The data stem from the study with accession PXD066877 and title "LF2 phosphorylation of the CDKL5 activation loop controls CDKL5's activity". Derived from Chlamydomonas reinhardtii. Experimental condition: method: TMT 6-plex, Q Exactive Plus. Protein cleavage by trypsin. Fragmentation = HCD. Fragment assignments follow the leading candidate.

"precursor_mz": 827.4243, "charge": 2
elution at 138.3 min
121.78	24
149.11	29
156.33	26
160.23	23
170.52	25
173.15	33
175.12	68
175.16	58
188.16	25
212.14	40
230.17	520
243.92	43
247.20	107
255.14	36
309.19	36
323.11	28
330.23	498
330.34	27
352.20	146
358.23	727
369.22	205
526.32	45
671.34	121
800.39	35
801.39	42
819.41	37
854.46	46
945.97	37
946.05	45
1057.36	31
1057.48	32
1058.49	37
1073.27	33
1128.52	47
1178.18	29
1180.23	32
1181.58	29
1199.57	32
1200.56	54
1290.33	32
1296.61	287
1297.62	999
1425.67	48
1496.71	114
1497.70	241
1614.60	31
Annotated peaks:
y1+ +R 175.12
y3+ +PP 369.22
y7+ 671.34
y8+ +E 800.39
y11+ +GAE 1057.48
y12+ +A 1128.52
y13+ +A 1199.57
y14+ +P 1296.61
b1+ +[TMT6plex]-Q 358.23
b3+ +PA 526.32
b7+ 854.46
y2-NH3+ 255.14
y3-NH3+ 352.20
a1+ 330.23
intact tag 230.17
Ranked matches:
- [TMT6plex]-QPAAGAEEAGSSPPR (almost certain, 99%)
PTMs: a TMT 6/10/11-plex tag on the N-terminus
Formula: C66[13C]4H113N20[15N]O25
Mass error: +1.2 ppm
Explained intensity: 54%
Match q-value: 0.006
Organism: Chlamydomonas reinhardtii
Residues the ladder does not order: G5-E7, A9-S12